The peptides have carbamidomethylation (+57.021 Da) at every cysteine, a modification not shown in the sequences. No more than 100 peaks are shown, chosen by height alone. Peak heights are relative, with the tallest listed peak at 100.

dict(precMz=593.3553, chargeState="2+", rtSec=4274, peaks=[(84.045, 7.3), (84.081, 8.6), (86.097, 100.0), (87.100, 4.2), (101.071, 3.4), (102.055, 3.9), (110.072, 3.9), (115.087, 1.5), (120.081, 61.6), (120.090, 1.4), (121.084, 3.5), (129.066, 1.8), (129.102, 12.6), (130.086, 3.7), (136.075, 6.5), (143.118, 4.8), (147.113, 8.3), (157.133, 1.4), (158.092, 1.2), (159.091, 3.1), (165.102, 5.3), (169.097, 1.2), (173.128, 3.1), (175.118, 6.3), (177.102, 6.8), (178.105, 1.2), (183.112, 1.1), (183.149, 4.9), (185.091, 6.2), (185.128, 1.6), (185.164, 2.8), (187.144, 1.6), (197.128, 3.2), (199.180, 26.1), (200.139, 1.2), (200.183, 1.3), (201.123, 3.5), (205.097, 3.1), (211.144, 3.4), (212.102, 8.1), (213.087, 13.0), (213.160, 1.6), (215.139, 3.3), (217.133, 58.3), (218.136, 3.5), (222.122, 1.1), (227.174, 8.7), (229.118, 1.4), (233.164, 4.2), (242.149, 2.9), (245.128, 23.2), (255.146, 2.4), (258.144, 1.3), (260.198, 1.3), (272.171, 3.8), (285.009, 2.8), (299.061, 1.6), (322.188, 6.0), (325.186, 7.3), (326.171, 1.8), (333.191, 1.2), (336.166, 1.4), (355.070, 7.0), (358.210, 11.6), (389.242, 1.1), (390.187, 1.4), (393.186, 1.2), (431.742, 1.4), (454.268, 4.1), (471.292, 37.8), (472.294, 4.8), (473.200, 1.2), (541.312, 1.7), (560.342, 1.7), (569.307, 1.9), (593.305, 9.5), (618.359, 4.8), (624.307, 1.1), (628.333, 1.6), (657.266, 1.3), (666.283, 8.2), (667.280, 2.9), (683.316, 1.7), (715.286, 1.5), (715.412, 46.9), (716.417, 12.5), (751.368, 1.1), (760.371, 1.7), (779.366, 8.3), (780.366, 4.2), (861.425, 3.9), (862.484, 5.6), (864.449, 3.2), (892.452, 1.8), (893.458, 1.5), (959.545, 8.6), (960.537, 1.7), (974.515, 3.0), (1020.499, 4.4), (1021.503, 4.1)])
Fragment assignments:
imm K-NH3 84.081
imm L/I 86.097
imm L/I 13C 87.100
imm F 120.081
imm F 13C 121.084
y1-H2O 129.102
y1-NH3 130.086
y1 147.113
int LP-CO 183.149
a2 199.180
a2 13C 200.183
int LP 211.144
int PN 212.102
int PF-CO 217.133
int PF-CO 13C 218.136
b2 227.174
int PF 245.128
y2 260.198
int PNL 325.186
y6++ 358.210
y7++ 431.742
y4-NH3 454.268
b4 471.292
b4 13C 472.294
int PFPNL 569.307
y5 618.359
b6 715.412
b6 13C 716.417
y7 862.484
y8 959.545
Best hit: ILPFPFPNLK 99%
PTMs: none | Theoretical neutral mass: 1184.6958 Da | Intensity explained: 69% | Bond coverage: 7 of 9 | Taxon: Phaeodactylum tricornutum | Observed mass: 1184.696 Da | Peptide ends: one end was not made by the enzyme

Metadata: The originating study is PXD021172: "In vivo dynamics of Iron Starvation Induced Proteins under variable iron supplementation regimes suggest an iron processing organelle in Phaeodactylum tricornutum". The sample was prepared from Phaeodactylum tricornutum. enzyme=trypsin. Instrument = Q Exactive Plus.